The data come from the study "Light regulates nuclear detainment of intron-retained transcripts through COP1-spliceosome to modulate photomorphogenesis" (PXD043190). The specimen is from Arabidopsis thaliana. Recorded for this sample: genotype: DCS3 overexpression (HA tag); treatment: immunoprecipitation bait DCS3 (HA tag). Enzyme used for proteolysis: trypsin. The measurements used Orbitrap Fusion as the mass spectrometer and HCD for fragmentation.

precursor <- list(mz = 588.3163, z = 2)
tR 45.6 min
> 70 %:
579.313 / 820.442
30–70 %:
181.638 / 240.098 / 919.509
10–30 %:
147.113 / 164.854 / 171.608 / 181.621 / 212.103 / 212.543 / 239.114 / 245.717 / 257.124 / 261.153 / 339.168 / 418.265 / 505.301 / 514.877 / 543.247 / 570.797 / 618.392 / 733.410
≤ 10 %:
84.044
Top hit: QQVSDLSASLK
Est. probability: 99%
Modifications: none
Calculated mass: 1174.6194 Da
Cleavages seen: 6 of 10
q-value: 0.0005
Neutral mass: 1174.618 Da
Matched peaks:
- imm. Q-17, 84.044
- y1, 147.113
- b2-18, 239.114
- b2-17, 240.098
- b2, 257.124
- b3-17, 339.168
- y4, 418.265
- y5, 505.301
- p-18^2, 579.313
- y7, 733.410
- y8, 820.442
- y9, 919.509